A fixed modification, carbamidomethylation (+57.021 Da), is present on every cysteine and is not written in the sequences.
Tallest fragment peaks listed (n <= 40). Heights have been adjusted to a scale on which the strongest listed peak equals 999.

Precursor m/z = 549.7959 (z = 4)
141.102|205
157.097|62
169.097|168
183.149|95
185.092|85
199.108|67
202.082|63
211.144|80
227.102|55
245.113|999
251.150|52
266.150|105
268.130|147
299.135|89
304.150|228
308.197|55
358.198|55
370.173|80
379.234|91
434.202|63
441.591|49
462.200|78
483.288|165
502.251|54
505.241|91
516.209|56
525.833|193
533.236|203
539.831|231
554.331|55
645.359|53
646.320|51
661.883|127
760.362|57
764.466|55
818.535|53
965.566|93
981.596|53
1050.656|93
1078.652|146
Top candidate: APSNYLNNPYVRKALHIPE, probability 90%
Molecular formula: C100H154N28O28
Mass error: +2.6 ppm
Matched intensity: 58%
Cleavages seen: 8 of 18
Protein match: Lysosomal protective protein (Ctsa, P16675)
Protein positions: 330-348
Taxon: Mus musculus
Precursor neutral mass: 2195.154 Da
What each peak is:
141.102|205 "a(2)"
157.097|62 "internal PS-CO"
169.097|168 "b(2)"
183.149|95 "internal IP-CO"
185.092|85 "internal PS"
199.108|67 "unknown"
202.082|63 "internal SN"
211.144|80 "internal IP"
227.102|55 "y(2)-H2O"
245.113|999 "y(2)"
251.150|52 "internal LH"
266.150|105 "unknown"
268.130|147 "unknown"
299.135|89 "internal PSN"
304.150|228 "unknown"
308.197|55 "unknown"
358.198|55 "y(3)"
370.173|80 "b(4)"
379.234|91 "unknown"
434.202|63 "unknown"
441.591|49 "y(11)+++"
462.200|78 "internal PSNY"
483.288|165 "unknown"
502.251|54 "unknown"
505.241|91 "a(5)"
516.209|56 "b(5)-NH3"
525.833|193 "unknown"
533.236|203 "b(5)"
539.831|231 "unknown"
554.331|55 "unknown"
645.359|53 "unknown"
646.320|51 "b(6)"
661.883|127 "y(11)++"
760.362|57 "b(7)"
764.466|55 "unknown"
818.535|53 "unknown"
965.566|93 "unknown"
981.596|53 "unknown"
1050.656|93 "unknown"
1078.652|146 "unknown"

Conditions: No digest: the peptides were measured without adding a protease. Note that the instrument was Q Exactive.